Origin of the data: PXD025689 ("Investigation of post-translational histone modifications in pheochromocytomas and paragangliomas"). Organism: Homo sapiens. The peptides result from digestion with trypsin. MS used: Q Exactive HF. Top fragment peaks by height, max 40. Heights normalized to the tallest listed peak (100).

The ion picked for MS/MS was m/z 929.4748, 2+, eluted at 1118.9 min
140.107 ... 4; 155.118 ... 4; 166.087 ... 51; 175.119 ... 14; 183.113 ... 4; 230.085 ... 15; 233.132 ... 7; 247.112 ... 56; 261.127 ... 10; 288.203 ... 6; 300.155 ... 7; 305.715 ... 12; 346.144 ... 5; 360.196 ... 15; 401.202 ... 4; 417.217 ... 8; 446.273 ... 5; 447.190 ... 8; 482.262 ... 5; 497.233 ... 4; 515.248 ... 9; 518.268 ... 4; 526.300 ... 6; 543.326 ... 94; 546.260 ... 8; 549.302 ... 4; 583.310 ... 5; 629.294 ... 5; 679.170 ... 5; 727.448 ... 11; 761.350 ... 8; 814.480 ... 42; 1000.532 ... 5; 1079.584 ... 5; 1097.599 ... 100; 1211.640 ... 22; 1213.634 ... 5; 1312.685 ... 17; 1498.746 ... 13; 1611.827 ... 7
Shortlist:
1) VM[+15.9949]LGETNPADSK[+56.0262]PGTIR (confidence 90%)
Chemical formula: C78H132N22O28S | Monoisotopic mass: 1856.9302 Da | Precursor error: +2.6 ppm | Intensity explained: 81% | Backbone bonds with an ion: 12 of 16 | Neutral mass: 1856.935 Da | Residues whose order the peaks leave open: V1-M2, P8-D10, G14-T15
Ion assignments: {"175.119": "y1", "288.203": "y2", "446.273": "y4", "543.326": "y5", "727.448": "y6", "814.480": "y7", "1097.599": "y10", "549.302": "y10²⁺", "1211.640": "y11", "1312.685": "y12", "1498.746": "y14", "1611.827": "y15", "247.112": "b2", "360.196": "b3", "417.217": "b4", "546.260": "b5", "761.350": "b7", "526.300": "y5-NH3", "1079.584": "y10-H2O", "183.113": "b2-CH4SO", "482.262": "b5-CH4SO", "583.310": "b6-CH4SO", "629.294": "b6-H2O", "518.268": "a5", "233.132": "internal M[+15.9949]L-CO", "261.127": "internal M[+15.9949]L", "300.155": "internal LGE", "401.202": "internal LGET", "447.190": "internal M[+15.9949]LGE"}